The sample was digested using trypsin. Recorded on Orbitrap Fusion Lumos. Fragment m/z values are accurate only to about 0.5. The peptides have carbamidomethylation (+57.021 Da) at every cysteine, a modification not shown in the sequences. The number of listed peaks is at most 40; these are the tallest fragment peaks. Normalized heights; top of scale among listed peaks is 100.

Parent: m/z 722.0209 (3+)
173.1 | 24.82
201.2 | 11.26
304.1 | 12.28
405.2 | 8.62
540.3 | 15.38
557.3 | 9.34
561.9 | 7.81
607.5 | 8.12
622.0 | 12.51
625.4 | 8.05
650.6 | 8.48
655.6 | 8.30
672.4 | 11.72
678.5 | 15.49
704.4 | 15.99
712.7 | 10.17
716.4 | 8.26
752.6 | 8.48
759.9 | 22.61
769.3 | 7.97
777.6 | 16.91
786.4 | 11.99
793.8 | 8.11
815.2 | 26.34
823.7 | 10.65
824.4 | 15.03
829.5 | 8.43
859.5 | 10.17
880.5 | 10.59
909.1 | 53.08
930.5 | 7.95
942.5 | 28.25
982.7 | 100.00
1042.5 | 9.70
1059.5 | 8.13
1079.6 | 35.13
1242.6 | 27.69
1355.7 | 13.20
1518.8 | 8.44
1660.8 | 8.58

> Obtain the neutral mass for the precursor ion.
Computed: 2163.041 Da. Method: (m/z − 1.00728) × 3.

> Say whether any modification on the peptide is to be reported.
Negative.

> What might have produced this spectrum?
1. SIFGIQYLYHGVTEHDER [very strong, 99%]

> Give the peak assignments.
304.1 [y2], 786.4 [y6], 942.5 [y8], 1079.6 [y9], 540.3 [y9^2+], 1242.6 [y10], 622.0 [y10^2+], 1355.7 [y11], 678.5 [y11^2+], 1518.8 [y12], 759.9 [y12^2+], 824.4 [y13^2+], 880.5 [y14^2+], 909.1 [y15^2+], 982.7 [y16^2+], 655.6 [y16^3+], 201.2 [b2], 405.2 [b4], 769.3 [y6-NH3], 173.1 [a2], 716.4 [prec-H2O^3+]

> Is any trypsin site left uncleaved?
Missed cleavages: none.